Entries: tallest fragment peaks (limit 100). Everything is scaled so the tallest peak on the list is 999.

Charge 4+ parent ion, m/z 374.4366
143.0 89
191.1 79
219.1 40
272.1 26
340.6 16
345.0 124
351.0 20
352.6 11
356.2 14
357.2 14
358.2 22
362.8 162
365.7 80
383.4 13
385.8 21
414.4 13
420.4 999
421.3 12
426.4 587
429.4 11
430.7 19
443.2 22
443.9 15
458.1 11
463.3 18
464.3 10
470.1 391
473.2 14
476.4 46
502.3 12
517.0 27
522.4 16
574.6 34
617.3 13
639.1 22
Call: SMEDFDKLEKPR (0.99)
Modifications: none
Molecular formula: C64H103N17O22S
Share of listed intensity explained: 78%
Bond coverage: 7 of 11
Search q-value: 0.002
Measured neutral mass: 1493.717 Da
Residues whose order the peaks leave open: K7-K10, P11-R12
What each peak is:
a2 191.1
b2 219.1
y2 272.1
y8+++ 345.0
y6++ 385.8
y10-H2O+++ 420.4
y10+++ 426.4
y7++ 443.2
y11+++ 470.1
y8++ 517.0
y9++ 574.6
y10++ 639.1

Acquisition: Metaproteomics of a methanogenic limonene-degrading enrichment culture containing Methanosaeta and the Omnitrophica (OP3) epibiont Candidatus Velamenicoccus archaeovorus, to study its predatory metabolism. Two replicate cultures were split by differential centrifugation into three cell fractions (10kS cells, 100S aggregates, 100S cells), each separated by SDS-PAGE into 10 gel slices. The sample: run type: fraction series; organism: Methanosaeta and Candidatus Velamenicoccus archaeovorus (enrichment culture); material: cells; medium: methanogenic medium with limonene as carbon source; fraction: gel slice 10. enzyme=trypsin. The peptide ions were fragmented by CID; the mass spectrometer was LTQ Orbitrap Velos. Fragments were measured at unit resolution, so match them within 0.5 m/z.